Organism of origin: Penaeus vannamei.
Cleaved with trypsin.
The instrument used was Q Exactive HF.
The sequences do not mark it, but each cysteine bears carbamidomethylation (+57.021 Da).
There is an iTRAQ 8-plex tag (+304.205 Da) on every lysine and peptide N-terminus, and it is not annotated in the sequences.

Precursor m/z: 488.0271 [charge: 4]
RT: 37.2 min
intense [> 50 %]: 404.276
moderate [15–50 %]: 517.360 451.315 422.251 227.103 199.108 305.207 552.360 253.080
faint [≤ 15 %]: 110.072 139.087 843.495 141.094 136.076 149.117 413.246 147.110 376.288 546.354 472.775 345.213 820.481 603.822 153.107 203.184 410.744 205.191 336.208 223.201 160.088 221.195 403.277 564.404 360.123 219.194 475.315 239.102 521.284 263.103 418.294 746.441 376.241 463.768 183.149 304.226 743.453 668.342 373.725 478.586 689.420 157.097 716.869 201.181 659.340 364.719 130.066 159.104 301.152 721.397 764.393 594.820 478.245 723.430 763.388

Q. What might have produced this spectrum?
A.
- VLPEFDTPGHTK | confident

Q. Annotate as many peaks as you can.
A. 451.315 (y1), 552.360 (y2), 689.420 (y3), 345.213 (y3++), 746.441 (y4), 373.725 (y4++), 843.495 (y5), 422.251 (y5++), 472.775 (y6++), 603.822 (y8++), 668.342 (y9++), 716.869 (y10++), 478.245 (y10+++), 404.276 (b1), 517.360 (b2), 743.453 (b4), 336.208 (y3-H2O++), 364.719 (y4-H2O++), 413.246 (y5-H2O++), 463.768 (y6-H2O++), 521.284 (y7-H2O++), 594.820 (y8-H2O++), 659.340 (y9-H2O++), 764.393 (y11-H2O++), 376.288 (a1), 199.108 (int. TP), 227.103 (int. PE), 263.103 (int. FD), 110.072 (imm H)